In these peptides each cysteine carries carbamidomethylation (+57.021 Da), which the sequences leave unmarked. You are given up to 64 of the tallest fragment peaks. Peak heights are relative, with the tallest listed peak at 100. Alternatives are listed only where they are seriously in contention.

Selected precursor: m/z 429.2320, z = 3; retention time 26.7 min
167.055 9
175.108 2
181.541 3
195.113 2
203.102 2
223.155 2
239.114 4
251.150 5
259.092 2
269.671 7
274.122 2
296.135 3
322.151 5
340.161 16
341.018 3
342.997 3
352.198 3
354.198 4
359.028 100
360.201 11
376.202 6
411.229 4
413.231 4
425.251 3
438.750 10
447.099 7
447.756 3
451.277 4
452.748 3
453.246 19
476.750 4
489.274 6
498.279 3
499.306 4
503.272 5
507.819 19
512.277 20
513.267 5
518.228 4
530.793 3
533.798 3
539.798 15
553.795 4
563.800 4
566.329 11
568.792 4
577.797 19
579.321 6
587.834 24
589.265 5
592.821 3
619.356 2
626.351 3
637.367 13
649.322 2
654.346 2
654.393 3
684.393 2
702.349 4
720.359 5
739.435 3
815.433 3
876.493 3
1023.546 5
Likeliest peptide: TTHLIAKEEMI
Match confidence: near certain, 99%
Modifications: none
Molecular formula: C56H96N14O18S
Monoisotopic mass: 1284.6748 Da
Backbone bonds with an ion: 9 of 10
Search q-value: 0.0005
Organism: Homo sapiens
Specificity: one end was not made by the enzyme
Ions assigned: a2 (175.108) | b2 (203.102) | b3-18 (322.151) | b3 (340.161) | int THL (352.198) | a4 (425.251) | b8-18^2+ (438.750) | b8^2+ (447.756) | b4 (453.246) | b9-18^2+ (503.272) | b9^2+ (512.277) | int KEEM (518.228) | b5 (566.329) | b10-18^2+ (568.792) | b10^2+ (577.797) | y10^2+ (592.821) | b6-18 (619.356) | b6 (637.367) | y5 (649.322) | y6-18 (702.349) | y6 (720.359) | y7-18 (815.433) | b8-18 (876.493) | b9 (1023.546)

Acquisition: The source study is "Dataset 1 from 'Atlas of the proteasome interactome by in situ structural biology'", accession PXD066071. Sample source (organism): Homo sapiens. Sample details: treatment: in situ SDA crosslinking with UV; fraction: SEC fraction 10. The enzyme used for digestion was trypsin. The experiment used Orbitrap Eclipse as its mass spectrometer.